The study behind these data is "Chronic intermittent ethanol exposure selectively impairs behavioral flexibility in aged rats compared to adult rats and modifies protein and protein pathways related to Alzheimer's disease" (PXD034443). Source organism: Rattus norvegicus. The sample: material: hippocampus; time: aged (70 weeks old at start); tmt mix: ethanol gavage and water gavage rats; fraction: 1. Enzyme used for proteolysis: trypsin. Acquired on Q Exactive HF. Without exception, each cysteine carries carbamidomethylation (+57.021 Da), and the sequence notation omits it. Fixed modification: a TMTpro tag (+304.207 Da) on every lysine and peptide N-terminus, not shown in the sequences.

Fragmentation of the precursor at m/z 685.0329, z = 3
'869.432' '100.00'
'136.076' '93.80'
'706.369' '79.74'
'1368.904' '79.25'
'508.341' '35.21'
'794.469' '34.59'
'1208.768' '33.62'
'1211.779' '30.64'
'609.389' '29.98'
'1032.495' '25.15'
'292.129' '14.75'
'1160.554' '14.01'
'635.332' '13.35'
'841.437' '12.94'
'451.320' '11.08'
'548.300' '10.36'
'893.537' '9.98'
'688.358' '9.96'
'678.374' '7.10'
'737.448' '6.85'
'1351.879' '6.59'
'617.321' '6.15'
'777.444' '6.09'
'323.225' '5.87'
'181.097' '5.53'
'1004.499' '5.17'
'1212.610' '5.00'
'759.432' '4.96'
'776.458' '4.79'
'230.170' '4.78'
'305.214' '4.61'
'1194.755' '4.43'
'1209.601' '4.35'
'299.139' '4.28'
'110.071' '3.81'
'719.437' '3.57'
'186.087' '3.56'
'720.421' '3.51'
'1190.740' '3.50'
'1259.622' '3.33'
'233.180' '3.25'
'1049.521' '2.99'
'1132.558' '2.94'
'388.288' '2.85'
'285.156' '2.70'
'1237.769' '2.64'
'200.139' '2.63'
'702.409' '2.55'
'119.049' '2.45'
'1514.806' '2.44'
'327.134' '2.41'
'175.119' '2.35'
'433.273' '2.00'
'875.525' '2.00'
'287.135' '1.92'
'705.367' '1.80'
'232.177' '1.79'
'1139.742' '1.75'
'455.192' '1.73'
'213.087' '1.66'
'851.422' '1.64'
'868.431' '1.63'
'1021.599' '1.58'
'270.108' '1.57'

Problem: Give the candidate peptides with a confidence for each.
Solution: GADSAYYQVGQTGK
Assignment confidence: confident, 99%

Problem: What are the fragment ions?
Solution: 136.08 is Y immonium, 186.09 is int(GQ), 285.16 is int(QVG), 287.14 is int(GQT), 292.13 is int(YQ), 299.14 is int(YY-CO), 305.21 is whole tag, 327.13 is int(YY), 433.27 is b2, 451.32 is y1, 455.19 is int(YYQ), 508.34 is y2, 548.30 is b3, 609.39 is y3, 617.32 is b4-H2O, 635.33 is b4, 678.37 is a5, 688.36 is b5-H2O, 706.37 is b5, 719.44 is y4-H2O, 720.42 is y4-NH3, 737.45 is y4, 776.46 is y5-H2O, 777.44 is y5-NH3, 794.47 is y5, 841.44 is a6, 851.42 is b6-H2O, 869.43 is b6, 875.53 is y6-H2O, 893.54 is y6, 1004.50 is a7, 1021.60 is y7, 1032.50 is b7, 1132.56 is a8, 1160.55 is b8, 1259.62 is b9

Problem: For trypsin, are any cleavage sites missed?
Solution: None.

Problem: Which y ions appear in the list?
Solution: y1, y2, y3, y4, y5, y6 and y7.